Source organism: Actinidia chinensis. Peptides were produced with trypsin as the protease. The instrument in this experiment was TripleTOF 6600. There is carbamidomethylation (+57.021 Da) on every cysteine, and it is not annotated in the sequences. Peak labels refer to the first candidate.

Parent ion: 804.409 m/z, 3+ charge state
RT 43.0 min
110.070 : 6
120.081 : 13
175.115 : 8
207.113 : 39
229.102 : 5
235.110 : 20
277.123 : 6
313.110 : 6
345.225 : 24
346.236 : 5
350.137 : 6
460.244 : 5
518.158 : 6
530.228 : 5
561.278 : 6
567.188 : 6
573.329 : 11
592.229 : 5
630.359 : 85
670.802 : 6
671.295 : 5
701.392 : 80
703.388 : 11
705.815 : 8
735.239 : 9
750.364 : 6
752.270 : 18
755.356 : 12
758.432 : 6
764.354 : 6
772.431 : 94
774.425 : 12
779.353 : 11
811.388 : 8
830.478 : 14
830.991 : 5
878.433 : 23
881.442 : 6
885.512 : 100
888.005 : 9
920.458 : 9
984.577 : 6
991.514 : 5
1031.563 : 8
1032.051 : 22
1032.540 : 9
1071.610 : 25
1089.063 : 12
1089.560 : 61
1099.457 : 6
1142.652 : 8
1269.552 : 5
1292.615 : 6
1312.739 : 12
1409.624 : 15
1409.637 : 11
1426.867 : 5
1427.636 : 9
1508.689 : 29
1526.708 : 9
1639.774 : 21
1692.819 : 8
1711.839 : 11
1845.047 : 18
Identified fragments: 345.225 (y3 +GLR); 460.244 (y4 +D); 573.329 (y5 +I); 630.359 (y6 +G); 701.392 (y7 +A); 772.431 (y8 +A); 885.512 (y9 +I); 984.577 (y10 +V); 1071.610 (y11 +S); 1142.652 (y12 +A); 1312.739 (y14 +GL); 830.478 (y17²⁺ +PHL); 1845.047 (y19 +AN); 1031.563 (y21²⁺ +GC); 1089.063 (y22²⁺ +D); 235.110 (b2 +SF); 350.137 (b3 +D); 567.188 (b5 +GC); 752.270 (b7 +AN); 1099.457 (b10 +PHL); 1269.552 (b12 +GL); 670.802 (b13²⁺ +A); 1427.636 (b14 +S); 1526.708 (b15 +V); 1639.774 (b16 +I); 735.239 (b7-NH3); 1409.624 (b14-H2O); 705.815 (b14-NH3²⁺); 1508.689 (b15-H2O); 755.356 (b15-NH3²⁺); 811.388 (b16-H2O²⁺); 1692.819 (b17-H2O); 207.113 (a2); 110.070 (Imm-H); 120.081 (Imm-F)
First choice: SFDGCANPHLGLASVIAAGIDGLR
Posterior probability: 99%
Modified residues: only the fixed ones
Monoisotopic mass: 2410.2063 Da
Backbone bonds with an ion: 15 of 23
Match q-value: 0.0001
Source protein: Protein fluG like (CEY00_Acc03164, A0A2R6RS85)
Location: 743-766
Organism: Actinidia chinensis
Observed mass: 2410.205 Da
Residues whose order the peaks leave open: S1-F2, G4-C5, A6-N7, P8-L10, G11-L12, G22-R24